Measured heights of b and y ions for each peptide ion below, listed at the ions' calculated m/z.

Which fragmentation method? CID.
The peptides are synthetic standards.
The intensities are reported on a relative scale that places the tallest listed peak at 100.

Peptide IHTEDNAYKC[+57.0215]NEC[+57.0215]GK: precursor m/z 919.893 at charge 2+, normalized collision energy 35
352.198 ... 7 "b3"
364.165 ... 23 "y3"
481.241 ... 3 "b4"
493.208 ... 10 "y4"
596.267 ... 32 "b5"
607.250 ... 11 "y5"
622.263 ... 6 "y10^2"
673.793 ... 1 "b11^2"
679.777 ... 8 "y11^2"
710.310 ... 14 "b6"
738.315 ... 3 "b12^2"
744.298 ... 11 "y12^2"
767.281 ... 56 "y6"
781.348 ... 19 "b7"
794.822 ... 100 "y13^2"
818.330 ... 11 "b13^2"
846.841 ... 10 "b14^2"
863.351 ... 66 "y14^2"
895.376 ... 38 "y7"
944.411 ... 29 "b8"
1058.439 ... 27 "y8"
1072.506 ... 13 "b9"
1129.476 ... 29 "y9"
1232.536 ... 4 "b10"
1243.519 ... 73 "y10"
1346.579 ... 7 "b11"
1358.546 ... 35 "y11"
1475.622 ... 28 "b12"
1487.589 ... 20 "y12"
1588.637 ... 45 "y13"

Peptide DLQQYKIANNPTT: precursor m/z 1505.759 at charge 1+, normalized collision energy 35
485.235 ... 6 "b4"
617.289 ... 1 "y6"
648.299 ... 39 "b5"
730.373 ... 4 "y7"
776.394 ... 8 "b6"
858.468 ... 22 "y8"
889.478 ... 96 "b7"
960.515 ... 45 "b8"
1021.531 ... 16 "y9"
1074.558 ... 38 "b9"
1149.590 ... 5 "y10"
1188.601 ... 100 "b10"
1277.648 ... 4 "y11"
1285.654 ... 7 "b11"
1386.701 ... 19 "b12"
1390.733 ... 43 "y12"

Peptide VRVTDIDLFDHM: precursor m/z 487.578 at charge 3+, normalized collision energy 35
201.576 ... 4 "y3^2"
228.650 ... 4 "b4^2"
275.110 ... 4 "y4^2"
286.164 ... 5 "b5^2"
287.117 ... 2 "y2"
331.652 ... 21 "y5^2"
342.706 ... 11 "b6^2"
389.165 ... 14 "y6^2"
400.219 ... 28 "b7^2"
402.144 ... 30 "y3"
445.707 ... 4 "y7^2"
456.761 ... 100 "b8^2"
530.295 ... 19 "b9^2"
549.213 ... 65 "y4"
571.320 ... 11 "b5"
587.809 ... 4 "b10^2"
656.338 ... 14 "b11^2"
662.297 ... 16 "y5"
681.330 ... 4 "y11^2"
684.404 ... 11 "b6"
777.324 ... 14 "y6"
799.431 ... 25 "b7"
912.515 ... 4 "b8"

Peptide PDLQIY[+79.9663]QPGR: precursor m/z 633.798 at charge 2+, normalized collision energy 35
213.087 ... 20 "b2"
232.140 ... 1 "y2"
326.171 ... 20 "b3"
329.193 ... 38 "y3"
407.186 ... 1 "y6^2"
454.230 ... 39 "b4"
457.252 ... 20 "y4"
471.216 ... 2 "y7^2"
527.758 ... 15 "y8^2"
567.314 ... 36 "b5"
585.271 ... 8 "y9^2"
700.281 ... 100 "y5"
810.343 ... 14 "b6"
813.365 ... 88 "y6"
938.402 ... 21 "b7"
941.424 ... 7 "y7"
1035.455 ... 8 "b8"
1054.508 ... 17 "y8"
1092.476 ... 2 "b9"
1169.535 ... 5 "y9"

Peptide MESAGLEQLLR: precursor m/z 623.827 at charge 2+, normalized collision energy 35
261.090 ... 34 "b2"
288.203 ... 17 "y2"
329.698 ... 8 "y5^2"
348.122 ... 13 "b3"
401.287 ... 30 "y3"
414.751 ... 1 "y7^2"
419.159 ... 7 "b4"
450.269 ... 1 "y8^2"
476.181 ... 7 "b5"
493.785 ... 18 "y9^2"
529.346 ... 27 "y4"
558.306 ... 8 "y10^2"
589.265 ... 16 "b6"
658.388 ... 67 "y5"
718.308 ... 9 "b7"
771.472 ... 21 "y6"
828.494 ... 83 "y7"
846.366 ... 6 "b8"
899.531 ... 28 "y8"
959.450 ... 14 "b9"
986.563 ... 100 "y9"
1072.534 ... 14 "b10"
1115.605 ... 7 "y10"